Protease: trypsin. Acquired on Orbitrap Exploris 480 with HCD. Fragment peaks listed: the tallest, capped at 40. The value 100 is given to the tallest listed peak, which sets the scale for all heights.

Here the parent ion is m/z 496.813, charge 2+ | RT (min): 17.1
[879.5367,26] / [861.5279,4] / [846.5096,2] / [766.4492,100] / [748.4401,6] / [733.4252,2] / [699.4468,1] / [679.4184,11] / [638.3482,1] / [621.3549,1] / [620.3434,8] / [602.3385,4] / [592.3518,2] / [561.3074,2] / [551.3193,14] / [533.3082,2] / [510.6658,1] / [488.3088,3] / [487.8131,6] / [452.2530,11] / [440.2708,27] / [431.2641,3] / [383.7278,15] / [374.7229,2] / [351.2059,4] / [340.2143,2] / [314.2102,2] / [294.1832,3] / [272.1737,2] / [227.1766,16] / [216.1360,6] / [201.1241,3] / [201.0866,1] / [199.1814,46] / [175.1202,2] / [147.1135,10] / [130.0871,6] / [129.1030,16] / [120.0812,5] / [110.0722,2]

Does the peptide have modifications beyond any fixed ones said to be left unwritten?
No modification to report.

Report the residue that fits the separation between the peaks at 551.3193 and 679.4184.
The residue matching the gap of 128.0991 is lysine (K), residue mass 128.0950.

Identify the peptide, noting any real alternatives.
ILSKVTGFK
Match probability: 0.99

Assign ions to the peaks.
120.0812 is immonium F, 129.1030 is y1-H2O, 130.0871 is y1-NH3, 147.1135 is y1, 199.1814 is a2, 201.1241 is int(LS), 216.1360 is int(SK), 227.1766 is b2, 294.1832 is y2, 314.2102 is b3, 340.2143 is y6^2, 351.2059 is y3, 374.7229 is y7-H2O^2, 383.7278 is y7^2, 431.2641 is y8-H2O^2, 440.2708 is y8^2, 452.2530 is y4, 487.8131 is prec-H2O^2, 533.3082 is y5-H2O, 551.3193 is y5, 679.4184 is y6, 699.4468 is b7, 748.4401 is y7-H2O, 766.4492 is y7, 846.5096 is b8, 861.5279 is y8-H2O, 879.5367 is y8

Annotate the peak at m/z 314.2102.
Ion: b3. m/z: 314.2102. Corresponds to the first 3 residues (ILS), charge 1+.

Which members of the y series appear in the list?
y1, y2, y3, y4, y5, y6, y7 and y8.